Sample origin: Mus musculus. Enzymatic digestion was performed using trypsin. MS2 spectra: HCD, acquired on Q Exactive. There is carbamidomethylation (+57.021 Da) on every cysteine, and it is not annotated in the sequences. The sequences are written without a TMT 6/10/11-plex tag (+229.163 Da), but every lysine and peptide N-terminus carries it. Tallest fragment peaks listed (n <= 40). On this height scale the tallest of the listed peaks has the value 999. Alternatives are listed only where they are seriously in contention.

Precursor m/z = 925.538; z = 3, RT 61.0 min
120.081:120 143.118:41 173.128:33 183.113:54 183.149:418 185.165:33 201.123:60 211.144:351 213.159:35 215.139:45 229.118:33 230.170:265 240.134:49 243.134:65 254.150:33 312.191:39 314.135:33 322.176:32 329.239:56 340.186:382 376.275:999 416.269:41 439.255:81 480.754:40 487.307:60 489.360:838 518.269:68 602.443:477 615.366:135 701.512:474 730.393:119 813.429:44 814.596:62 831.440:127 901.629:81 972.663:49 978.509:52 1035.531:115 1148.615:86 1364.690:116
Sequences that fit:
#1 VSAQN(deam)TFGISEPLEVASIVIIK (prob. 99%)
Calculated monoisotopic mass: 2773.5883 Da; Matched intensity: 96%; Observed mass: 2773.592 Da
Matched peaks: 120.081 [immonium F]; 173.128 [internal-IS-CO]; 183.113 [internal-IS-H2O]; 183.149 [internal-PL-CO]; 185.165 [internal-IV-CO]; 201.123 [internal-IS]; 211.144 [internal-PL]; 213.159 [internal-IV]; 215.139 [internal-LE-CO]; 229.118 [internal-EV]; 230.170 [tag ion]; 243.134 [internal-LE]; 314.135 [internal-SEP]; 322.176 [internal-EPL-H2O]; 329.239 [b1]; 340.186 [internal-EPL]; 376.275 [y1]; 416.269 [b2]; 439.255 [internal-PLEV]; 487.307 [b3]; 489.360 [y2]; 602.443 [y3]; 615.366 [b4]; 701.512 [y4]; 730.393 [b5]; 813.429 [b6-H2O]; 814.596 [y5]; 831.440 [b6]; 901.629 [y6]; 972.663 [y7]; 978.509 [b7]; 1035.531 [b8]; 1148.615 [b9]; 1364.690 [b11]